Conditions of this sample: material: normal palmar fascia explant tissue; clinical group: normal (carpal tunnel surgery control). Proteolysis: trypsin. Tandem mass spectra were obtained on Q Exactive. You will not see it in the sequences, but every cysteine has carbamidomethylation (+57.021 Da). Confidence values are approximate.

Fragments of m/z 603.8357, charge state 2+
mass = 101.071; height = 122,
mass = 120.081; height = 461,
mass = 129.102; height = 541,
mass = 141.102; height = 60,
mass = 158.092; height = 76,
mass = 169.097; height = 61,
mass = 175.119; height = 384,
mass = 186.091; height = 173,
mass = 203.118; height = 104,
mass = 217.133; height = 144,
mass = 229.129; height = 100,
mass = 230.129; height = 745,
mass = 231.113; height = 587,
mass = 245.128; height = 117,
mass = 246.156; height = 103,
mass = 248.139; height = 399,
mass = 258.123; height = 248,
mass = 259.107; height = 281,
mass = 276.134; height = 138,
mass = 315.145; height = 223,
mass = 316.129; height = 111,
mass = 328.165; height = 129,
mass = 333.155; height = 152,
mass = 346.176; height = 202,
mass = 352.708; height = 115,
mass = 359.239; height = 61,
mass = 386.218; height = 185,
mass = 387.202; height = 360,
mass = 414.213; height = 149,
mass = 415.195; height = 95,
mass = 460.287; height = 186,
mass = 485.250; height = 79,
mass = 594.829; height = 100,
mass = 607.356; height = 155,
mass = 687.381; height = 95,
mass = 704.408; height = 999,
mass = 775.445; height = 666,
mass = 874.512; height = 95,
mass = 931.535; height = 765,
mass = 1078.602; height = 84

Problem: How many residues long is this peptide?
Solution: A total of 11 residues.

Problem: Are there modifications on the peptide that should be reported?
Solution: Modifications to report: none.

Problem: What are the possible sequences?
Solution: QFGVAPFTIAR (confidence 99%)

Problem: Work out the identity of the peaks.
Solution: y6 (704.408) | y9 (931.535) | y7 (775.445) | F immonium (120.081) | a2 (248.139) | y1 (175.119) | b2-NH3 (259.107) | b2-H2O (258.123) | b3-H2O (315.145) | int(PFT) (346.176) | y4 (460.287) | y5 (607.356) | b3 (333.155) | b4-H2O (414.213) | int(PF-CO) (217.133) | b2 (276.134) | int(PFT-H2O) (328.165) | a1 (101.071) | int(PF) (245.128) | y6^2 (352.708) | b3-NH3 (316.129) | y2 (246.156) | y2-NH3 (229.129) | p-H2O^2 (594.829) | b4-NH3 (415.195) | y8 (874.512) | y6-NH3 (687.381) | y10 (1078.602) | b5-H2O (485.250) | y1-NH3 (158.092) | y3 (359.239) | int(AP) (169.097) | int(AP-CO) (141.102)

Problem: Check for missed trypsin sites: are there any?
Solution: No missed cleavages.

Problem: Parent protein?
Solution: Collagen alpha-3(VI) chain (COL6A3, P12111), residues 1361 to 1371.

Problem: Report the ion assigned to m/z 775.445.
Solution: Assignment for m/z 775.445: y7, i.e. the last 7 residues (APFTIAR), charge 1+.